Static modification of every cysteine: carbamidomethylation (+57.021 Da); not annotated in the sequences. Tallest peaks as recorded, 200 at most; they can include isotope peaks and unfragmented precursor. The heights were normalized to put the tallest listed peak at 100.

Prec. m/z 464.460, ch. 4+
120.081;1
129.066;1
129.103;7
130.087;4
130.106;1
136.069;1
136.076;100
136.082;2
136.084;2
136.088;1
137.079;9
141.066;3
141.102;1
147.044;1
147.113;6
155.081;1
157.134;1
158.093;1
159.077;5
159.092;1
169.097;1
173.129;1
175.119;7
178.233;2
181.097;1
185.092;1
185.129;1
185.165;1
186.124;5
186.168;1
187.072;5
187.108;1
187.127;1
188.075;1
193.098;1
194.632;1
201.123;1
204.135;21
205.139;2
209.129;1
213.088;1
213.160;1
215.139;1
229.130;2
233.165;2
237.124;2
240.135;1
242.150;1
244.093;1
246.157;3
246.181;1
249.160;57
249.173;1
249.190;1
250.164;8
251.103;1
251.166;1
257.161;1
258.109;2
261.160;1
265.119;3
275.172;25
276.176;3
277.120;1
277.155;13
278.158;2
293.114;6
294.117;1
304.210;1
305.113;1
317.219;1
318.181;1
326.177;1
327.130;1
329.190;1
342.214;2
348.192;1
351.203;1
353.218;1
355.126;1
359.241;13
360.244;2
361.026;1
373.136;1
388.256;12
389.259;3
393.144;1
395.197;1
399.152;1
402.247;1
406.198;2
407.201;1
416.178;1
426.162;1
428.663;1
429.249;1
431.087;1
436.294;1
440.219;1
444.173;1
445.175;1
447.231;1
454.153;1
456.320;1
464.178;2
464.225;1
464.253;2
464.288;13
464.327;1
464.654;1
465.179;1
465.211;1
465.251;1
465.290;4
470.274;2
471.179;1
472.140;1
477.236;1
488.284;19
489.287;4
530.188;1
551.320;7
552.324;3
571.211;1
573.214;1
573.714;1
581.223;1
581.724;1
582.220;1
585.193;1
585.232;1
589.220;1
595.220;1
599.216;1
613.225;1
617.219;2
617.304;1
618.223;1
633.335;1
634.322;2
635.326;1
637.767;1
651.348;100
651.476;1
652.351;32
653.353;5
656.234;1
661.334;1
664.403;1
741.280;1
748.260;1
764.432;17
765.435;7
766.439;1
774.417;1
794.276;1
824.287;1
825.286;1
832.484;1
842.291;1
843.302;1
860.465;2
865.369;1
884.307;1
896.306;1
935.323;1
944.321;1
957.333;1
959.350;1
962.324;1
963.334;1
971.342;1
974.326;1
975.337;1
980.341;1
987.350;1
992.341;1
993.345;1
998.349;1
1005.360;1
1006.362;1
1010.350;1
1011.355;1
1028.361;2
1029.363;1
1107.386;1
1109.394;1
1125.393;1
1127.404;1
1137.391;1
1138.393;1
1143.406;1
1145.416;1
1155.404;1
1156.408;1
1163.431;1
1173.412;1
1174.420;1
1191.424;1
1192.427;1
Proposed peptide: GEADAMSLDGGYLYIAGK, carrying an aluminium ion in place of three protons (+23.958 Da) at an undetermined site
P(correct): 0.90
Protein match: Serotransferrin (TF, Q29443)
Protein positions: 406-423
Taxon: Bos taurus
Explained peaks: 129.066: int AG, 129.103: y1-H2O, 130.087: y1-NH3, 130.106: y1-H2O+i, 136.076: imm Y, 147.113: y1, 157.134: int IA-CO, 159.077: a2, 173.129: int SL-CO, 185.129: int IA, 186.124: y2-H2O, 187.072: b2, 187.108: y2-NH3, 188.075: b2+i, 194.632: y4²⁺, 201.123: int SL, 204.135: y2, 205.139: y2+i, 242.150: int IAG, 249.160: int YL-CO, 250.164: int YL-CO+i, 251.166: int YL-CO+2i, 257.161: y3-H2O, 258.109: b3, 275.172: y3, 276.176: y3+i, 277.155: int YL, 278.158: int YL+i, 348.192: int YIA, 355.126: b4-H2O, 373.136: b4, 388.256: y4, 389.259: y4+i, 416.178: a5, 426.162: b5-H2O, 440.219: int YLY, 444.173: b5, 445.175: b5+i, 551.320: y5, 552.324: y5+i, 664.403: y6, 896.306: b9-H2O, 971.342: b10, 1010.350: b11-H2O, 1011.355: b11-H2O+i, 1028.361: b11, 1029.363: b11+i, 1163.431: a12, 1173.412: b12-H2O, 1174.420: b12-H2O+i, 1191.424: b12, 1192.427: b12+i

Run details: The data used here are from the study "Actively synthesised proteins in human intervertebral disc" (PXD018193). This sample is of Homo sapiens origin. Disc explants cultured 7 days in hypoxia with Arg6/Lys4 SILAC medium; pulverised, GuHCl extraction, ethanol precipitation, TCEP/iodoacetamide, Trypsin/LysC digestion; nanoLC C18 50 cm, Orbitrap Fusion Lumos positive DDA HCD. The sample: material: nucleus pulposus; clinical group: adolescent idiopathic scoliosis (young, non-degenerated); treatment: ex vivo explant culture with heavy arginine and lysine in hypoxia (1% oxygen); time: 7 days; medium: arginine- and lysine-free alpha-MEM with 10% dialysed FBS, Arg6 and Lys4. The sample was digested using trypsin. Fragment spectra were generated by HCD and measured on Orbitrap Fusion Lumos.